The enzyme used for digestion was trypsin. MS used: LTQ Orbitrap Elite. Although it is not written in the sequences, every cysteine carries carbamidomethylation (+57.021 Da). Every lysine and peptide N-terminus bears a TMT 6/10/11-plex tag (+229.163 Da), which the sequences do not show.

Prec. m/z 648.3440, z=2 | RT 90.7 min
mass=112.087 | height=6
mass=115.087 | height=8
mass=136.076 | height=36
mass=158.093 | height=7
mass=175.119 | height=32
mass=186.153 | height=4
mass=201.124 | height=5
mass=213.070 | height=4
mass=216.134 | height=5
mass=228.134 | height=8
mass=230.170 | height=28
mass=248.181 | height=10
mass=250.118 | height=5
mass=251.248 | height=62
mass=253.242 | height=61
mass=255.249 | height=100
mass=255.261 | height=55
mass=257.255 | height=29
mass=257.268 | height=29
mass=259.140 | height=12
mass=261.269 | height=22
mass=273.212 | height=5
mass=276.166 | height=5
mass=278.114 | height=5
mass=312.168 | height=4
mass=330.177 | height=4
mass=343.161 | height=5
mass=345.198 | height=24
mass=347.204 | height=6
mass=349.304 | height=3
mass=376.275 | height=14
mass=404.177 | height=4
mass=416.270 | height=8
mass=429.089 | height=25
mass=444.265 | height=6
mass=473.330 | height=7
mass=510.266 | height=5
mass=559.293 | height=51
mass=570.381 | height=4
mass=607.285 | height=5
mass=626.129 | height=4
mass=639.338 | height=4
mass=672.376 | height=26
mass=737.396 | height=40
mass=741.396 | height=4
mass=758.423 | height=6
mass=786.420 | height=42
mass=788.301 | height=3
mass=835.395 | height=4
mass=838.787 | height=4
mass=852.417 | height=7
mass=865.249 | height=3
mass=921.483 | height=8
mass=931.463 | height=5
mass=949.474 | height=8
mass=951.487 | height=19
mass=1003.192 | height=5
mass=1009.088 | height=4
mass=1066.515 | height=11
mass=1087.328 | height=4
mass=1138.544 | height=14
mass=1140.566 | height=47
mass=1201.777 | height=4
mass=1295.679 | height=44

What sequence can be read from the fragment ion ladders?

Neutral precursor mass: 1294.673 Da, from m/z 648.3440 at charge 2+.

The y ladder begins at 19.018 (water plus a proton) and is read from the C-terminus:
y1 175.119: +156.101 = R
y2 276.166: +101.047 = T
y3 347.204: +71.038 = A
y4 510.266: +163.062 = Y
y6 737.396: +227.130 = tentatively A + R, or L/I + N, or Q + V, order unknown
y7 852.417: +115.021 = D
y8 951.487: +99.070 = V
Mass difference, last y ion to MH+: 344.19 = D with the terminal +229.16

b ions: N-terminus first, starting mass one proton (1.007):
b1 345.198: +344.191 = D with the terminal +229.16
b2 444.265: +99.067 = V
b3 559.293: +115.028 = D
b4 672.376: +113.083 = L/I
b5 786.420: +114.044 = N
b6 949.474: +163.054 = Y
Gap between the last b ion and the whole peptide (MH+, less water): 328.20 = a gap (residues unknown)

Peptide matched to the spectrum: DVDLNYATR, computed mass 1294.672 Da. Caveat: nothing in these steps tells L from I.

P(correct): 0.99
Ions assigned:
immonium R-NH3	112.087
immonium Y	136.076
y1-NH3	158.093
y1	175.119
tag ion	230.170
y2-NH3	259.140
y2	276.166
y3-NH3	330.177
internal DLN	343.161
b1	345.198
y3	347.204
a2	416.270
b2	444.265
y4	510.266
b3	559.293
y5-NH3	607.285
p-H2O 2+	639.338
b4	672.376
y6	737.396
a5	758.423
b5	786.420
y7-NH3	835.395
y7	852.417
a6	921.483
b6-H2O	931.463
b6	949.474
y8	951.487
p	1295.679